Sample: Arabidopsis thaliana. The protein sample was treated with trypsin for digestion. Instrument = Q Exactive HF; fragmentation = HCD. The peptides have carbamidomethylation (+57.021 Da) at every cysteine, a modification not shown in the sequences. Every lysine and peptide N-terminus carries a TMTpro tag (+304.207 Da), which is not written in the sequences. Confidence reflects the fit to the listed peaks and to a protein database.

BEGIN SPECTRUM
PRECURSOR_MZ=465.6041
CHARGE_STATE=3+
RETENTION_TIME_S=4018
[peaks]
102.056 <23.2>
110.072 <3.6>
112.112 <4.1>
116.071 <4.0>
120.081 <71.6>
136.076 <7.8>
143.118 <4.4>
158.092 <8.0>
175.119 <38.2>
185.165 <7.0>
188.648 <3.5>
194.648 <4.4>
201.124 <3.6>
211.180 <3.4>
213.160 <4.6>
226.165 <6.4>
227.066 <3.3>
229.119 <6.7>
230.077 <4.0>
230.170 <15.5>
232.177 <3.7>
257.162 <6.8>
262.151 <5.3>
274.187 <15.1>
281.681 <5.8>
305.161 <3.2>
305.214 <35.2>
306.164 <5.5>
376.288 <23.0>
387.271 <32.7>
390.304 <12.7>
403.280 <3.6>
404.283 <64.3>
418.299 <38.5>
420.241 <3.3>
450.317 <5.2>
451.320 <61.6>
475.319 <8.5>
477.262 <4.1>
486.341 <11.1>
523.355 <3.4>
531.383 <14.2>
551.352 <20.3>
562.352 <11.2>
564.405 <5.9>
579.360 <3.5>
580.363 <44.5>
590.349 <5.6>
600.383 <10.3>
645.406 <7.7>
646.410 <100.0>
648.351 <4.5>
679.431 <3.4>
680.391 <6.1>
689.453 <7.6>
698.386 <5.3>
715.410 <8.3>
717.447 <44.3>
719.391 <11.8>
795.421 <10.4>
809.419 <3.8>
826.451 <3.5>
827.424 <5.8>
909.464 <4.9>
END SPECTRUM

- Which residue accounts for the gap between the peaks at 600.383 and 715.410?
  The spacing comes out at 115.027. That corresponds to aspartate (D), residue mass 115.027.

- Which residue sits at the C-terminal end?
  Residue: arginine (R).

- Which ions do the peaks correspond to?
  - y1, 175.119
- y2, 274.187
- y3, 387.271
- y4, 486.341
- y5, 600.383
- y6, 715.410
- b1, 404.283
- b2, 551.352
- b3, 680.391
- b4, 795.421
- b5, 909.464
- y1-NH3, 158.092
- y2-NH3, 257.162
- y6-NH3, 698.386
- y7-NH3, 827.424
- a1, 376.288
- a2, 523.355
- Imm-E, 102.056
- Imm-F, 120.081
- cleaved tag, 305.214

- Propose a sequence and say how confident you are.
  VFEDNVLVR
Chance of being right: 99%

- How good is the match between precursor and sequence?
  The calculated m/z comes out at 465.6036, for an error of +1.0 ppm.

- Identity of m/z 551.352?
  That's b2 at m/z 551.352, in other words the first 2 residues (VF), charge 1+.